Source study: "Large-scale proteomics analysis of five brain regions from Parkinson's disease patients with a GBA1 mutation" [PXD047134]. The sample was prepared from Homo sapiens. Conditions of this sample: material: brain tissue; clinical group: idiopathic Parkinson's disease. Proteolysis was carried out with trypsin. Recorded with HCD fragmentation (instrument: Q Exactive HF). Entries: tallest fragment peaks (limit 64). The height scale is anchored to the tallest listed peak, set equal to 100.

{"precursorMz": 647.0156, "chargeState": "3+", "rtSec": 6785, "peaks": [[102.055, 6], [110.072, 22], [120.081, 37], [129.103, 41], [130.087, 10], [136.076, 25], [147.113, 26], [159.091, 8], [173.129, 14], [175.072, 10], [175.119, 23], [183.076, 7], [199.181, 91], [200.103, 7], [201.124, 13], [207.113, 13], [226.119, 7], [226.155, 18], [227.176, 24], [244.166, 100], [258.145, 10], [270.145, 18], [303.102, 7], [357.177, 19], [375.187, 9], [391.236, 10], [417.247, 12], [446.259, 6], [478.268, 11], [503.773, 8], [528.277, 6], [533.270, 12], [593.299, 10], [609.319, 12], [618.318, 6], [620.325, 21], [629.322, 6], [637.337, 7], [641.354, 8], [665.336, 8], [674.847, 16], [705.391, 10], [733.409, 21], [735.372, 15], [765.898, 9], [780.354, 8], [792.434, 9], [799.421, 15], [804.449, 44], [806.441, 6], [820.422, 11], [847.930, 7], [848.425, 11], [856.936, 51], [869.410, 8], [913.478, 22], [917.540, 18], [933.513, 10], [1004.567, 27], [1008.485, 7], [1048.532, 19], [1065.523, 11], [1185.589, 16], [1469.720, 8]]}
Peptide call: IIDKNGIHDLDNISFPK
Confidence: 0.99
Next best: none close
Modified residues: none | Theoretical neutral mass: 1938.0211 Da | Precursor error: +2.0 ppm | From protein: Proteasome subunit beta type-2 (PSMB2, P49721) | Residues: 182-198 | Protein's organism: Homo sapiens | Residues whose order the peaks leave open: N5-I7
Peak identities: [(110.072, "immonium H"), (120.081, "immonium F"), (129.103, "y1-H2O"), (130.087, "y1-NH3"), (147.113, "y1"), (173.129, "internal IS-CO"), (199.181, "a2"), (201.124, "internal IS"), (226.155, "y2-H2O"), (227.176, "b2"), (244.166, "y2"), (391.236, "y3"), (446.259, "b8 2+"), (478.268, "y4"), (503.773, "b9 2+"), (593.299, "y10 2+"), (609.319, "b11-NH3 2+"), (674.847, "b12 2+"), (705.391, "y6"), (735.372, "y13 2+"), (765.898, "b14-H2O 2+"), (799.421, "y14 2+"), (820.422, "y7"), (847.930, "y15-H2O 2+"), (848.425, "y15-H2O 2+ isotope"), (856.936, "y15 2+"), (913.478, "y16 2+"), (933.513, "y8"), (1048.532, "y9"), (1185.589, "y10")]
Probable second peptide in the scan: SSLSIALSSGLEK/2 at m/z 646.36, with b2 175.072, b4 375.187, y6 620.325, y7 733.409, y8 804.449, y10 1004.567